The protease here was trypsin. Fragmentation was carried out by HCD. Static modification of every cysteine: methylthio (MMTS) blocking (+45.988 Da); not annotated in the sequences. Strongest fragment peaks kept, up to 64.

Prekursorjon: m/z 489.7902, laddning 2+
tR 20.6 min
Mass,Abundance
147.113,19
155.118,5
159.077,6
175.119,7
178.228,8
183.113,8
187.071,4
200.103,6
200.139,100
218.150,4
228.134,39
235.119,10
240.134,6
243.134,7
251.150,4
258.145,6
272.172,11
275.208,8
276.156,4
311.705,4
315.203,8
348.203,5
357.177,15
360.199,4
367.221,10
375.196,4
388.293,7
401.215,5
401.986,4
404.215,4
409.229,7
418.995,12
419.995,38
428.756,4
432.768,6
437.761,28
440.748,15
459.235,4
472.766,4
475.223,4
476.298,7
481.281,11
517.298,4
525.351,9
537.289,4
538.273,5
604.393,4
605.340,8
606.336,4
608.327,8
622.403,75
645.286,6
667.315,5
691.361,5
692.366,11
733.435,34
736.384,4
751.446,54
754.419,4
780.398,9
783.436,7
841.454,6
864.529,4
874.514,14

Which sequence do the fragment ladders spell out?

The precursor, m/z 489.7902 with charge state 2+, has neutral mass 977.566 Da.

Here is the y series, read from the C-terminus and starting from water plus a proton (19.018):
y1 147.113: +128.095 = K
y2 275.208: +128.095 = K
y3 388.293: +113.085 = L/I
y4 525.351: +137.058 = H
y5 622.403: +97.052 = P
y6 751.446: +129.043 = E
y7 864.529: +113.083 = L/I
End of the y ladder to MH+: 114.04 = N

Take a proton (1.007) as the start and read the b series from the N-terminus:
b2 228.134: +227.127 = maybe A + R, or L/I + N, or Q + V; order not shown
b3 357.177: +129.043 = E

So the match is NIEPHLKK, and its mass works out to 977.566 Da. These steps cannot tell L from I.

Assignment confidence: 99%
Fragment matches: 147.113 [y1+]; 200.139 [a2+]; 228.134 [b2+]; 235.119 [int(PH)]; 243.134 [int(IE)]; 251.150 [int(HL)]; 275.208 [y2+]; 311.705 [y5++]; 348.203 [int(PHL)]; 357.177 [b3+]; 367.221 [y6-H2O++]; 388.293 [y3+]; 432.768 [y7++]; 476.298 [int(PHLK)]; 481.281 [parent-NH3++]; 525.351 [y4+]; 622.403 [y5+]; 733.435 [y6-H2O+]; 751.446 [y6+]; 864.529 [y7+]